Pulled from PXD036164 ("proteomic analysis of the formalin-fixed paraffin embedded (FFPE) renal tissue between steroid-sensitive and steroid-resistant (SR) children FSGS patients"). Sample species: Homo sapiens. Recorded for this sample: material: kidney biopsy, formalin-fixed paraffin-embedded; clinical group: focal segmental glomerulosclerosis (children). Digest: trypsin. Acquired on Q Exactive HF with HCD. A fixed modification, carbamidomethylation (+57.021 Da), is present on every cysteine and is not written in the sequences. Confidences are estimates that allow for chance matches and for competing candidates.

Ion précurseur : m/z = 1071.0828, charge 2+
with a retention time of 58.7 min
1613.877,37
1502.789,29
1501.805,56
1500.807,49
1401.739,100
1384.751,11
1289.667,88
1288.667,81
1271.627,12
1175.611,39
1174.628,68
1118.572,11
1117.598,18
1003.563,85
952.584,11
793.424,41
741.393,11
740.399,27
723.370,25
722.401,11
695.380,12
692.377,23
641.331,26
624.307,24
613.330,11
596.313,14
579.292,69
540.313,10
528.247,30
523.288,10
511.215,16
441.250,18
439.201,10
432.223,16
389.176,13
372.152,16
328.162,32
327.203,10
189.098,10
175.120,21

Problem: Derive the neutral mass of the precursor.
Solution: 2140.151 Da = 2 × (m/z − 1.00728).

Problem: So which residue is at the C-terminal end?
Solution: Arginine (R).

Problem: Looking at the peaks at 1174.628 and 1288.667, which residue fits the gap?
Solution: Here the gap is 114.039, a match for asparagine (N) with its residue mass of 114.043.

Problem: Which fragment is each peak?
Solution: y1+ at 175.120; y3+ at 432.223; y4+ at 579.292; y5+ at 692.377; y6+ at 793.424; y8+ at 1003.563; y9+ at 1117.598; y10+ at 1174.628; y11+ at 1288.667; y12+ at 1401.739; y13+ at 1500.807; b4+ at 372.152; b5+ at 528.247; b6+ at 641.331; b7+ at 740.399; y11-NH3+ at 1271.627; b5-NH3+ at 511.215; b6-NH3+ at 624.307; b7-NH3+ at 723.370; a6+ at 613.330; int. GK[+27.9949]L at 327.203; int. NGK[+27.9949] at 328.162; int. NGK[+27.9949]L at 441.250; y11+ isotope at 1289.667; y13+ isotope at 1501.805

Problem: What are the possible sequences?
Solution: AENGK[+27.9949]LVINGNPITIFQER - 0.90